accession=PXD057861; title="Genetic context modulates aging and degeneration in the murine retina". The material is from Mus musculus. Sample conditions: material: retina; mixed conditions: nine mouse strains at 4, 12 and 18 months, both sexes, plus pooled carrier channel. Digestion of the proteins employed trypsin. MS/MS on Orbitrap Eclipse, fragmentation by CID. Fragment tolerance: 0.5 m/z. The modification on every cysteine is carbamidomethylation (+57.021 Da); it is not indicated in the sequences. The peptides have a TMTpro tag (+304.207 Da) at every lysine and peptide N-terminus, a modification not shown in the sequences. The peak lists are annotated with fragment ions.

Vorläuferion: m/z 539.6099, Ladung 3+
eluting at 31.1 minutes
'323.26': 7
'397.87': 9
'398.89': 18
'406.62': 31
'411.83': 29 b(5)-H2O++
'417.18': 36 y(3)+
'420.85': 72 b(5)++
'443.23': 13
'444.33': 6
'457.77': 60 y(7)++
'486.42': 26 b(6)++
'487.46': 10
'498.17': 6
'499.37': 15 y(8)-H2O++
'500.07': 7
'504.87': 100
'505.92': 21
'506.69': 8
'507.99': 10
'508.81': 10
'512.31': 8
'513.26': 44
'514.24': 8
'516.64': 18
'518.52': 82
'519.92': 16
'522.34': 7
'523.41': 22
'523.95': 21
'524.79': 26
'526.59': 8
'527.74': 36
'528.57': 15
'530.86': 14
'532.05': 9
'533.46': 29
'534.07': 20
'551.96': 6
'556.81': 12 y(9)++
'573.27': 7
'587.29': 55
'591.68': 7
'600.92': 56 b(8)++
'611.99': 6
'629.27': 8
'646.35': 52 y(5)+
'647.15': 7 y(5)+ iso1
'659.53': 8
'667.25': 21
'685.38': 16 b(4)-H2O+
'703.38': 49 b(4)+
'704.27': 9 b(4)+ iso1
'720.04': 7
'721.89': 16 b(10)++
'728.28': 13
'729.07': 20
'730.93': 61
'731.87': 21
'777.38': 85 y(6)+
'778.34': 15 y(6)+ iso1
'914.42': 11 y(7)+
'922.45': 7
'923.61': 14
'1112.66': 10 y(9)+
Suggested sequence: TVPTHMNDQNR
Est. probability: 99%
Formula: C60[13C]7H110N20[15N]2O22S
Explained intensity: 39%
Bond coverage: 6 of 10
Source protein: Alpha-1,2-mannosyltransferase ALG9 (Alg9, Q8VDI9)
Protein positions: 511-521
Observed mass: 1615.808 Da